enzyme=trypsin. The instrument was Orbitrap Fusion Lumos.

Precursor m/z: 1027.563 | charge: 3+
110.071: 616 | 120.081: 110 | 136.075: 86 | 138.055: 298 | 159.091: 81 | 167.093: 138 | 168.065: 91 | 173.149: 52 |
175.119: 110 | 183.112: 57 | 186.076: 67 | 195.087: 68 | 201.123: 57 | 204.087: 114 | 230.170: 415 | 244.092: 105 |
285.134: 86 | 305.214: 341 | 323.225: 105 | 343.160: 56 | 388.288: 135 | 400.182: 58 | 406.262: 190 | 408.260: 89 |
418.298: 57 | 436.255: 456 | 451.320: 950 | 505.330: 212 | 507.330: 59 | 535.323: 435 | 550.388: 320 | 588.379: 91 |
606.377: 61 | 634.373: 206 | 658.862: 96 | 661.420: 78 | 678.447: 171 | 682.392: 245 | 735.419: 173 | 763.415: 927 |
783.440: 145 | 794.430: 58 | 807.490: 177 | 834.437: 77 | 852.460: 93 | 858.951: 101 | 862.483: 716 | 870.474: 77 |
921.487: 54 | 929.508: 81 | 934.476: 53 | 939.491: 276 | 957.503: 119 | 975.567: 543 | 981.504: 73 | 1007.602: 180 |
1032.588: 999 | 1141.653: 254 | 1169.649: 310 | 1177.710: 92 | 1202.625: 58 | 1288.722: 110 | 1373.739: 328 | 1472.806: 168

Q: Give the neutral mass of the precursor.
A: 3079.667 Da [(m/z − 1.00728) × 3].

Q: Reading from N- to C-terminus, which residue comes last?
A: Lysine [K].

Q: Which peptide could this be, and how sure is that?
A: (tmtpro)-TVEEVLGHFGVNESTGLSLEQVK(tmtpro) (confident, 99%)

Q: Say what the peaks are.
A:
  110.07 H immonium
  120.08 F immonium
  167.09 internal-GH-CO
  183.11 internal-LS-H2O
  195.09 internal-GH
  201.12 internal-LS
  244.09 internal-NE
  285.13 internal-HF
  305.21 tag ion
  343.16 internal-VNE
  400.18 internal-GVNE
  406.26 b1
  451.32 y1
  505.33 b2
  550.39 y2
  606.38 a3
  634.37 b3
  658.86 b9²⁺
  661.42 y3-NH3
  678.45 y3
  735.42 a4
  763.42 b4
  807.49 y4
  862.48 b5
  975.57 b6
  1007.60 y6
  1032.59 b7
  1141.65 a8
  1169.65 b8
  1177.71 y8
  1373.74 b10
  1472.81 b11

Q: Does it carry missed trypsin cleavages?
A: None were missed.

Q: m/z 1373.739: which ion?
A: The peak at m/z 1373.739 is the ion b10, which here means the first 10 residues (TVEEVLGHFG), charge 1+.

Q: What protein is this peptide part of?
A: Sarcoplasmic/endoplasmic reticulum calcium ATPase 2 (Atp2a2, O55143), residues 8 to 30.